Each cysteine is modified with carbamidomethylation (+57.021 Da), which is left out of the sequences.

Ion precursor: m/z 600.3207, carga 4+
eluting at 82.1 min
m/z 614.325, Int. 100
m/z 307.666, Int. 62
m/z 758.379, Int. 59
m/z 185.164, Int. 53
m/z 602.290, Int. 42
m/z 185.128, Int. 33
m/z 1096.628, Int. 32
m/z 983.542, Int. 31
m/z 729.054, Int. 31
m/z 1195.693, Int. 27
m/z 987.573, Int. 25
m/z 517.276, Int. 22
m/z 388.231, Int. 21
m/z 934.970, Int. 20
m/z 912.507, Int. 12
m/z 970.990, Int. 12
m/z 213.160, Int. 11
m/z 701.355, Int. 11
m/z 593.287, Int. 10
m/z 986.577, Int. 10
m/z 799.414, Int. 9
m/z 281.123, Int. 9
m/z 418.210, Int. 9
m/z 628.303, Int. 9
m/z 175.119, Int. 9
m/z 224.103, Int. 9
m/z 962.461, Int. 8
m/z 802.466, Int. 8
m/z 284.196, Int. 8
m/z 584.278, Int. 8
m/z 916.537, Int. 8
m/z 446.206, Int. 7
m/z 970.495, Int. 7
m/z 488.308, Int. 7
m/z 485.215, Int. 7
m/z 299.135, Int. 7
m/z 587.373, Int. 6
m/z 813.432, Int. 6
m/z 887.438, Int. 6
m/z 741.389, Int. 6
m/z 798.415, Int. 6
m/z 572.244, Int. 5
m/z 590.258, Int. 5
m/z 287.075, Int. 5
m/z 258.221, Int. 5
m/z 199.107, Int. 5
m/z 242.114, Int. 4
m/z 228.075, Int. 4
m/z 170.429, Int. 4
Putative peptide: ALLEEEKVAIVPGSGFGSPENVR, 99%
Elemental formula: C106H172N28O35; Monoisotopic mass: 2397.2540 Da; Mass error: -0.1 ppm; Protein's organism: Bacillus subtilis; Neutral mass: 2397.254 Da
Assigned peaks: y1 at 175.119; b2 at 185.128; int IV-CO at 185.164; int IV at 213.160; int PGS-H2O at 224.103; int PGS at 242.114; int VAI at 284.196; int PGSG at 299.135; y5 2+ at 307.666; y3 at 388.231; int PGSGF at 446.206; y4 at 517.276; y12-H2O 2+ at 593.287; y12 2+ at 602.290; y5 at 614.325; y6 at 701.355; y7 at 758.379; b7 at 813.432; y8-H2O at 887.438; b8 at 912.507; y9 at 962.461; b9 at 983.542; b10 at 1096.628; b11 at 1195.693

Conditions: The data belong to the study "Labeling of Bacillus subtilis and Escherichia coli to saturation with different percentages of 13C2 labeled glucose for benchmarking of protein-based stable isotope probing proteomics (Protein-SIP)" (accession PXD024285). Species in the dataset: Escherichia coli and Bacillus subtilis subsp. subtilis 6051-HGW. Recorded for this sample: strain: ATCC 6051; material: cells; medium: Bacillus minimal medium with glucose; treatment: glucose-2-13C labeling; dose: 0% 13C2 glucose (natural abundance). Proteins were proteolysed with trypsin. Tandem mass spectra were obtained on Q Exactive Plus by means of HCD fragmentation.